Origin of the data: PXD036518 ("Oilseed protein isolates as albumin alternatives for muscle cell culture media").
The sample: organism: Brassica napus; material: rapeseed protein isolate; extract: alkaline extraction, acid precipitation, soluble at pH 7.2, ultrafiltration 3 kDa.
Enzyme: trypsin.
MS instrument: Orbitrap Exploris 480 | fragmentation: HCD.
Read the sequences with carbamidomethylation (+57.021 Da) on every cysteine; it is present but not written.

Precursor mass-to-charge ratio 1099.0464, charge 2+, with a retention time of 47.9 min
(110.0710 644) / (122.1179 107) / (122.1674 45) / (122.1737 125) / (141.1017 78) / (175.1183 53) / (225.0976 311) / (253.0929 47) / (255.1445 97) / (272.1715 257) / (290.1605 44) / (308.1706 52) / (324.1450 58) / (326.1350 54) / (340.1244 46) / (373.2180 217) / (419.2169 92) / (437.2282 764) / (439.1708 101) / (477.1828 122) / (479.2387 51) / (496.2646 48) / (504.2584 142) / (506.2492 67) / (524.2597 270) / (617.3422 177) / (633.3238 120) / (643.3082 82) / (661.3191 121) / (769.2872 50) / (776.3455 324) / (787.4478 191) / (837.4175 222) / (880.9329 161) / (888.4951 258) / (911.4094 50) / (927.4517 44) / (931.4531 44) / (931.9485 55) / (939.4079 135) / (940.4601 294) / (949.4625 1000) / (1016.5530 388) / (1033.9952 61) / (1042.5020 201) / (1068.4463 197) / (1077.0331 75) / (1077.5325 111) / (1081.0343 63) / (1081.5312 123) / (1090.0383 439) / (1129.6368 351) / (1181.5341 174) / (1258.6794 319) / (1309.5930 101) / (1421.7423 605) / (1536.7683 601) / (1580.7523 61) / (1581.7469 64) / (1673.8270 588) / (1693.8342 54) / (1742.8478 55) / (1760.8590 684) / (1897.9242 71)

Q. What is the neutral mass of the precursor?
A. The calculation (m/z − 1.00728) × 2 returns 2196.078 Da.

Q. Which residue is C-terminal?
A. Arginine, symbol R.

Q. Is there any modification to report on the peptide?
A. None to report.

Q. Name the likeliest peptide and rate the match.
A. LWHSHDYEIQTGLLMTPR (0.99)

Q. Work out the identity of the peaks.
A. y16²⁺ 949.4625, b3 437.2282, y15 1760.8590, H immonium 110.0710, y12 1421.7423, y13 1536.7683, y14 1673.8270, precursor-H2O²⁺ 1090.0383, y9 1016.5530, y10 1129.6368, b6 776.3455, y11 1258.6794, int(HS) 225.0976, y16-H2O²⁺ 940.4601, b4 524.2597, y8 888.4951, y2 272.1715, y14²⁺ 837.4175, y3 373.2180, y17²⁺ 1042.5020, b8 1068.4463, y7 787.4478, y5 617.3422, b9 1181.5341, y15²⁺ 880.9329, y4 504.2584, b7 939.4079, int(HSHD) 477.1828, b5 661.3191, a5 633.3238, b10 1309.5930, y2-NH3 255.1445, b3-H2O 419.2169, b5-H2O 643.3082, y16 1897.9242, b4-H2O 506.2492, b13+i 1581.7469, y17-NH3²⁺ 1033.9952, b13 1580.7523, int(WH) 324.1450, y15-H2O 1742.8478, b14 1693.8342, y1 175.1183, a7 911.4094, a4 496.2646, int(HD) 253.0929, int(SHD) 340.1244

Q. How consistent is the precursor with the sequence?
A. Theoretical m/z = 1099.0466, thus error = -0.2 ppm.

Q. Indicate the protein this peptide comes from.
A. BnaCnng34690D protein (BnaCnng34690D, A0A078J7H4, Brassica napus), residues 116 to 133; number of other genes with the same peptide: 1.

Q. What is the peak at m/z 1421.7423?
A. Peak m/z 1421.7423 -> y12: the last 12 residues (YEIQTGLLMTPR), charge 1+.